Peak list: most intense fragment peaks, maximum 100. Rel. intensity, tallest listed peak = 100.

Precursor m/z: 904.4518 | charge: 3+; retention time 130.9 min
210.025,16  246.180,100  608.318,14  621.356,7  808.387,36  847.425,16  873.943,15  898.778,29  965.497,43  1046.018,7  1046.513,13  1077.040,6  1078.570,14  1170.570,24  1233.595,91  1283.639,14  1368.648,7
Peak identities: [(246.180, "y2 +VK"), (621.356, "y5 +FLD"), (965.497, "y9"), (1078.570, "y10 +I"), (608.318, "y11(2+) +H"), (1077.040, "y19(2+)"), (1368.648, "b12"), (873.943, "b15(2+) +KHI"), (1046.018, "b19(2+)"), (1233.595, "b22(2+) +FLD"), (808.387, "b14-H2O(2+)"), (898.778, "prec-NH3(3+)"), (1046.513, "b19(2+) iso1")]
Assignment: TASLWSNHAERDKHIASADFLDVK
Assignment confidence: 90%
Other candidates: none
Modifications: none | Formula: C119H183N35O38 | Monoisotopic mass: 2710.3463 Da | Protein's organism: Pseudomonas putida | Measured neutral mass: 2710.334 Da | Stretches of unproven order: T1-W5, S6-D12, A16-D19, F20-D22, V23-K24

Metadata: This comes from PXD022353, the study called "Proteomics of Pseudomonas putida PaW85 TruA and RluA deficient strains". The analysed material came from Pseudomonas putida KT2440. Sample details: strain: PaW85 (KT2440 isogenic); material: whole cells; genotype: wild type; medium: M9 glucose + casamino acids; time: mid-log phase. The proteins underwent trypsin digestion. The peptides were measured on LTQ Orbitrap XL.